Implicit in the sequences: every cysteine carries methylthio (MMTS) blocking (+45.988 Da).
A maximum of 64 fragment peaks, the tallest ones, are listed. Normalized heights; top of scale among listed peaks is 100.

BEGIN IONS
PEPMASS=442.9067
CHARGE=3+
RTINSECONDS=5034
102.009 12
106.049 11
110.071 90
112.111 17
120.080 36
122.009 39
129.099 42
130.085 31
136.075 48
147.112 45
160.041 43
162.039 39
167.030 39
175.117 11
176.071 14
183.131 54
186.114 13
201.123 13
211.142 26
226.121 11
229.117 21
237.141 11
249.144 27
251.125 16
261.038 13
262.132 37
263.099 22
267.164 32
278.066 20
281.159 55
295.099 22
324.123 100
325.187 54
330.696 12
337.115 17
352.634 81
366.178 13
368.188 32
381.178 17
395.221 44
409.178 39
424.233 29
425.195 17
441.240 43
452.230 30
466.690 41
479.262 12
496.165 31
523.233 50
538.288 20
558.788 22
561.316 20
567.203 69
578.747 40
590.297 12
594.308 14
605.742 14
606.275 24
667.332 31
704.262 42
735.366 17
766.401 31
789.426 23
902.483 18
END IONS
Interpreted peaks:
- y1, 147.11
- y3, 425.20
- y4, 538.29
- y5, 667.33
- y6, 766.40
- y7²⁺, 452.23
- y9²⁺, 558.79
- y10²⁺, 594.31
- b2, 211.14
- b3, 325.19
- b5, 561.32
- b5²⁺, 281.16
- b6²⁺, 330.70
- b7, 789.43
- b7²⁺, 395.22
- y1-NH3, 130.09
- a1, 112.11
- internal HVE, 366.18
- internal HVEL, 479.26
- H immonium, 110.07
- Y immonium, 136.08
First choice: (+26.02)-LANVHVELYDK
Confidence: high, 85%
Could also be: other (very low, 15%)
PTMs: an acetaldehyde adduct on the N-terminus | Mass error: +0.2 ppm | Explained intensity: 33% | Bonds covered: 9 of 10 | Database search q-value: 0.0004 | Protein: Transthyretin-like family protein (HPBE_LOCUS9296, A0A183FP04) | Position in protein: 37-47 | Species: Heligmosomoides polygyrus | Observed mass: 1325.698 Da

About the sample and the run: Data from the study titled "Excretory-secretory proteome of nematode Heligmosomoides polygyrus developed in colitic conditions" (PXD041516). Derived from Heligmosomoides polygyrus bakeri. Sample details: material: excretory-secretory products; time: L4 stage (6 days post infection). Proteins were digested with trypsin. The experiment used LTQ Orbitrap Elite as its mass spectrometer.